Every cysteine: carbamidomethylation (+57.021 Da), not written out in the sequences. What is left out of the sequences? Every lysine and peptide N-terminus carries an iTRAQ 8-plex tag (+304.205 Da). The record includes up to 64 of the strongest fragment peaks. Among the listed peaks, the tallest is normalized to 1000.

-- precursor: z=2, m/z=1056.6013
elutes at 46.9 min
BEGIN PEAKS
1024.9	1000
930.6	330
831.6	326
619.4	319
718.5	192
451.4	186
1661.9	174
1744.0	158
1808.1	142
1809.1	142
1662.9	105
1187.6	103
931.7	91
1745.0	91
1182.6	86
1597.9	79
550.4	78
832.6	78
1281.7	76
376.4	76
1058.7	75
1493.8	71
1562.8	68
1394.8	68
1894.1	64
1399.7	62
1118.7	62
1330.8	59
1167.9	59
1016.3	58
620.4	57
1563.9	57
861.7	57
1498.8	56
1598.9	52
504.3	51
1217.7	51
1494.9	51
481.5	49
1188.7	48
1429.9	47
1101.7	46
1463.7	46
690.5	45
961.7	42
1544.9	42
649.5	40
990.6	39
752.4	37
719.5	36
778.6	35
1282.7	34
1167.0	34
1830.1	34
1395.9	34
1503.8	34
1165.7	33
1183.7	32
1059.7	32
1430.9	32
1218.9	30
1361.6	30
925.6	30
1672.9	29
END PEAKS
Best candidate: AQDVLVQEM(+15.99)EVVK 90%
Mods: oxidation on M9
Elemental formula: C78[13C]14H158N22[15N]2O29S
Monoisotopic mass: 2111.1758 Da
Share of listed intensity explained: 54%
Bonds covered: 12 of 12
Explained peaks: 376.4 b1; 451.4 y1; 504.3 b2; 550.4 y2; 619.4 b3; 620.4 b3 13C; 649.5 y3; 690.5 a4; 718.5 b4; 719.5 b4 13C; 778.6 y4; 831.6 b5; 832.6 b5 13C; 925.6 y5; 930.6 b6; 931.7 b6 13C; 1058.7 b7; 1059.7 b7 13C; 1165.7 y7-NH3; 1182.6 y7; 1183.7 y7 13C; 1187.6 b8; 1188.7 b8 13C; 1281.7 y8; 1282.7 y8 13C; 1394.8 y9; 1395.9 y9 13C; 1463.7 b10; 1493.8 y10; 1494.9 y10 13C; 1544.9 b11-H2O; 1562.8 b11; 1563.9 b11 13C; 1661.9 b12; 1662.9 b12 13C

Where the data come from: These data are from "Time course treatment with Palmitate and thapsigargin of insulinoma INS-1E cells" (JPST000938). Source organism: Rattus rattus. The sample: material: INS-1E insulinoma cells; strain: INS-1E. Proteins were subjected to digestion with trypsin. For these measurements the instrument was LTQ Orbitrap Velos and fragmentation was done by CID. Fragment m/z values are accurate only to about 0.5.